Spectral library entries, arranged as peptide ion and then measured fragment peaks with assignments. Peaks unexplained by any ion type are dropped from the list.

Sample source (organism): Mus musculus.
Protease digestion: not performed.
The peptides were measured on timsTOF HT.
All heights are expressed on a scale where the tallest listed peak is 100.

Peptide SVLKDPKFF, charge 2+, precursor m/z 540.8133
373.225,13 [internal PKF]
441.251,6 [y(3)]
447.763,19 [y(7)++]
449.269,13 [b(8)-H2O++]
458.277,12 [b(8)++]
469.275,8 [internal KDPK]
488.295,7 [y(8)-H2O++]
538.300,38 [y(4)]
543.316,100 [b(5)]
653.326,16 [y(5)]
768.466,7 [b(7)]
781.435,9 [y(6)]
894.502,16 [y(7)]
915.533,9 [b(8)]
ID confidence: very strong, 99%

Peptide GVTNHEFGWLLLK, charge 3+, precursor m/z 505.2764
328.216,7 [y(5)-NH3++]
373.281,15 [y(3)]
482.200,19 [internal TNHE]
486.366,14 [y(4)]
571.824,22 [y(9)++]
670.850,16 [y(11)-NH3++]
672.439,7 [y(5)]
679.369,100 [y(11)++]
729.469,19 [y(6)]
876.532,7 [y(7)]
ID confidence: very strong, 99%